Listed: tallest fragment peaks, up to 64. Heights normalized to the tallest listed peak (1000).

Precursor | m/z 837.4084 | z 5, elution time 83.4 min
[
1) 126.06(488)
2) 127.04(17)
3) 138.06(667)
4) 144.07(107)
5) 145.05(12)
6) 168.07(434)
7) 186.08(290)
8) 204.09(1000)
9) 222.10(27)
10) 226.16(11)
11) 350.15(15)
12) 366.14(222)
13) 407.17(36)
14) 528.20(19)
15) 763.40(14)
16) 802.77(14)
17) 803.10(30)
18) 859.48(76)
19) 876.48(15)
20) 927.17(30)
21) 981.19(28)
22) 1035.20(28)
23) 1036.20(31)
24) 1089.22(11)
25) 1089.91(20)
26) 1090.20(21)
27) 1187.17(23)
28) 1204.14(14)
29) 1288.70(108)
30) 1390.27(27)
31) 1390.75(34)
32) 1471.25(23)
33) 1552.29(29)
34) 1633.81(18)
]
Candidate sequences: no confident match
Measured neutral mass: 4182.006 Da

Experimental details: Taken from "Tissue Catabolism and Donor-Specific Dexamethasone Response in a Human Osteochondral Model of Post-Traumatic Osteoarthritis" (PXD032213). Sample source (organism): Homo sapiens. Sample conditions: material: articular cartilage; clinical group: normal (Collins grade 0-1); treatment: no treatment; time: 21 days culture; medium: low-glucose phenol red-free DMEM. The peptides come from proteins digested with trypsin. Recorded with HCD fragmentation (instrument: Q Exactive HF-X).